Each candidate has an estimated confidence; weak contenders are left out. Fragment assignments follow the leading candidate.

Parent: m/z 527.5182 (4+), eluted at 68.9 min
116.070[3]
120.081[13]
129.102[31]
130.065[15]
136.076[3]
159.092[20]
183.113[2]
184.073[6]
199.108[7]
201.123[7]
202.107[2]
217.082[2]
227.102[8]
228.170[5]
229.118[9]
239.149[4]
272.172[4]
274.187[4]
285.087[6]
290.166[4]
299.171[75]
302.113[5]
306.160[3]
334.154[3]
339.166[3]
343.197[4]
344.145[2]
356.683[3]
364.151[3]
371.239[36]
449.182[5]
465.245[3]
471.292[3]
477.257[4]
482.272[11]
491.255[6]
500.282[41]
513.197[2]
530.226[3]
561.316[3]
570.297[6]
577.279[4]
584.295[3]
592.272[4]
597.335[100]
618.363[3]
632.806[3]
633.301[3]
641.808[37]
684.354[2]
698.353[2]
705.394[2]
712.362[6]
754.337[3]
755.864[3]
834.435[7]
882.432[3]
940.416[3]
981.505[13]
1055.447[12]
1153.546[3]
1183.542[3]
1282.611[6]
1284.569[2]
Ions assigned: 116.07 -> y1 +P; 272.17 -> y2 +R; 371.24 -> y3 +V; 500.28 -> y4 +E; 597.34 -> y5 +P; 299.17 -> y5++; 712.36 -> y6 +D; 356.68 -> y6++; 228.17 -> b2 +VK; 343.20 -> b3 +D; 471.29 -> b4 +K; 618.36 -> b5 +F; 705.39 -> b6 +S; 834.44 -> b7 +E; 981.51 -> b8 +F; 491.26 -> b8++; 584.30 -> b9++ +W; 1282.61 -> b10 +D; 641.81 -> b10++; 698.35 -> b11++ +L; 755.86 -> b12++ +D; 482.27 -> y4-H2O; 290.17 -> y5-H2O++; 632.81 -> b10-H2O++; 633.30 -> b10-NH3++; 199.11 -> int. PE-CO; 201.12 -> int. DL-CO; 217.08 -> int. SE; 227.10 -> int. PE; 229.12 -> int. DL; 302.11 -> int. WD; 306.16 -> int. FW-CO; 334.15 -> int. FW; 344.15 -> int. DLD; 364.15 -> int. FSE; 449.18 -> int. FWD; 530.23 -> int. WDLD; 120.08 -> imm. F; 159.09 -> imm. W
Possible sequences:
1. VKDKFSEFWDLDPEVRP 0.98
Molecular formula: C98H143N23O29
Calculated monoisotopic mass: 2106.0422 Da
Share of listed intensity explained: 78%
Backbone bonds with an ion: 15 of 16
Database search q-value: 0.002
Order not fixed by the main ion series: V1-K2

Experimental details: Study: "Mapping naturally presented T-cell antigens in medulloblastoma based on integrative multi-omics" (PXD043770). This one is from Homo sapiens. The sample: material: brain tumor tissue; clinical group: medulloblastoma; extract: HLA class II immunoprecipitation (Tü39 and L243). These are peptides measured without any protease digest. The fragmentation method was HCD, and the measurements were made on Orbitrap Fusion Lumos.